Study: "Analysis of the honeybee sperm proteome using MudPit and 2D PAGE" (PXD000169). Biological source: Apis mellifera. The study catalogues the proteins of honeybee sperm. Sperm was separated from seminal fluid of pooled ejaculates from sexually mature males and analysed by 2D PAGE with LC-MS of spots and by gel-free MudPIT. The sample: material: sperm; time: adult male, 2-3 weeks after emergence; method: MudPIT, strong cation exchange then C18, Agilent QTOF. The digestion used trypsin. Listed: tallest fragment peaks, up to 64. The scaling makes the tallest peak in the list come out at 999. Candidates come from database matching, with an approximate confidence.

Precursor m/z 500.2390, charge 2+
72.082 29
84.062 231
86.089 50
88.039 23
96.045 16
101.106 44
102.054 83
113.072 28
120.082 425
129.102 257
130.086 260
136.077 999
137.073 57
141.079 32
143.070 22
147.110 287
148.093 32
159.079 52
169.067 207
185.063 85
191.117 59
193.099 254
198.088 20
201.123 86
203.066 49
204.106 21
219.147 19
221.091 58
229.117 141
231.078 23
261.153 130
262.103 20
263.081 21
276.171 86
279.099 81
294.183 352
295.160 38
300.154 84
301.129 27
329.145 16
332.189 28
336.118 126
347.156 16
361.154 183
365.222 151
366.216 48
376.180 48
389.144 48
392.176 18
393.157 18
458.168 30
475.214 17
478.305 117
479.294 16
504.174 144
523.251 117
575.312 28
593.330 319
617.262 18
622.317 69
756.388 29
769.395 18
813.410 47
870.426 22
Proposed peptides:
#1 EGGYDLAFK - 0.99
Mods: none; Precursor mass error: -7.5 ppm; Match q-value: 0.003; Species: Apis mellifera; Residues the ladder does not order: none
Peaks accounted for:
88.039	immonium D
101.106	immonium K
102.054	a1
120.082	immonium F
129.102	y1-H2O
130.086	y1-NH3
136.077	immonium Y
147.110	y1
159.079	a2
169.067	b2-H2O
193.099	int. GY-CO
201.123	int. DL-CO
221.091	int. GY
229.117	int. DL
276.171	y2-H2O
279.099	int. YD
294.183	y2
300.154	int. DLA
336.118	int. GYD
365.222	y3
389.144	b4-H2O
392.176	int. YDL
478.305	y4
504.174	b5-H2O
575.312	y5-H2O
593.330	y5
617.262	b6-H2O
756.388	y6
813.410	y7
870.426	y8